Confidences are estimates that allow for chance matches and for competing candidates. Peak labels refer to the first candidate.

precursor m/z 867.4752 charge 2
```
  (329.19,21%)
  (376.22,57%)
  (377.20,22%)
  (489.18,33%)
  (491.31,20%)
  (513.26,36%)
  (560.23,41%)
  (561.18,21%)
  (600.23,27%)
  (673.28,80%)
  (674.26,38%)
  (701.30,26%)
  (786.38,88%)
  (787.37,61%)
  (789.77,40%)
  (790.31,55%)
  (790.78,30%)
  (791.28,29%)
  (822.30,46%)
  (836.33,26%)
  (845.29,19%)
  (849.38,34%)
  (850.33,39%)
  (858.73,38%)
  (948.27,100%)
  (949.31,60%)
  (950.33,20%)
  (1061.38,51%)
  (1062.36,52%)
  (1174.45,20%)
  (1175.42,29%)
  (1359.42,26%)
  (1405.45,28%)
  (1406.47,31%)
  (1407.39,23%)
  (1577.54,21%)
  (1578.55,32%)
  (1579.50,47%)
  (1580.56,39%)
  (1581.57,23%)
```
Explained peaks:
376.22 y1 +K(+229.16)
513.26 y2 +H
600.23 y3 +S
701.30 y4 +T
948.27 y6 +SC(+57.02)
1061.38 y7 +L
1174.45 y8 +L
1405.45 y10 +C(+57.02)A
329.19 b1 +(+229.16)-V
489.18 b2 +C(+57.02)
560.23 b3 +A
673.28 b4 +L
786.38 b5 +L
858.73 precursor-H2O^2
674.26 b4 M+1
949.31 y6 M+1
Suggested sequence: (+229.16)-VC(+57.02)ALLSC(+57.02)TSHK(+229.16), 0.99
Mods: a TMT 6/10/11-plex tag on the N-terminus, carbamidomethylation on C2, carbamidomethylation on C7 and a TMT 6/10/11-plex tag on K11 | Chemical formula: C68[13C]8H130N18[15N]2O21S2 | Calculated monoisotopic mass: 1732.9370 Da | Precursor mass error: -0.7 ppm | Explained intensity: 49% | Bonds covered: 9 of 10 | Protein: Aldo-keto reductase family 1 member B1 (AKR1B1, P15121) | Position in protein: 298-308 | Observed mass: 1732.936 Da

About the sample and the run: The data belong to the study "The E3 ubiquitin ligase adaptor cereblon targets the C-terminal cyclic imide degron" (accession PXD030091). Organisms in this study: Homo sapiens and Bos taurus. Digestion protease: trypsin. Mass spectrometer: Orbitrap Fusion Lumos. Fragmentation method: CID. Fragment tolerance: 0.5 m/z.